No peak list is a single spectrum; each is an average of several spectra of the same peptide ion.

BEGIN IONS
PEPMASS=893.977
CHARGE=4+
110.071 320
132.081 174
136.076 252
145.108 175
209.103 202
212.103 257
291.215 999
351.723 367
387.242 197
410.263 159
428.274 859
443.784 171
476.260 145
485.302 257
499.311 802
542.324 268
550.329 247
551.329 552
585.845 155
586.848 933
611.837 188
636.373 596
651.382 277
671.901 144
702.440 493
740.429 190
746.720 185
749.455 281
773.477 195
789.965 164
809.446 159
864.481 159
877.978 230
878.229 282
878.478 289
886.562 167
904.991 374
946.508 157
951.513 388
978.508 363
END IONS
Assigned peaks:
110.071,immonium H
145.108,intact tag
209.103,int. AH
212.103,int. PN
291.215,y1
351.723,b4²⁺
387.242,b5²⁺
410.263,y2-H2O
428.274,y2
443.784,b6²⁺
476.260,y7²⁺
485.302,b7-H2O²⁺
499.311,y3
542.324,b8-H2O²⁺
551.329,b8²⁺
586.848,b9²⁺
611.837,y10²⁺
636.373,y4
671.901,b11²⁺
702.440,b4
740.429,b12²⁺
746.720,b19³⁺
749.455,y5
773.477,b5
789.965,b13²⁺
809.446,y14²⁺
864.481,y6
877.978,parent-CH4SO⁴⁺
878.229,parent-CH4SO⁴⁺ isotope
878.478,parent-CH4SO⁴⁺ 2nd isotope
886.562,b6
904.991,b15²⁺
951.513,y7
978.508,b16²⁺
Top candidate: [iTRAQ4plex]-K[iTRAQ4plex]VADALTNAVAHVDDM[Oxidation]PNALSALSDLHAHK[iTRAQ4plex]
Confidence in the match: 99%
Elemental formula: C146[13C]9H254N43[15N]3O48S
Theoretical neutral mass: 3571.8782 Da
Explained intensity: 90%
Order not fixed by the main ion series: K1-D4, T7-N8, V10-A11, P17-A19, S21-L23

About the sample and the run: Sample origin: Plasmodium falciparum. The spectra were recorded with HCD fragmentation.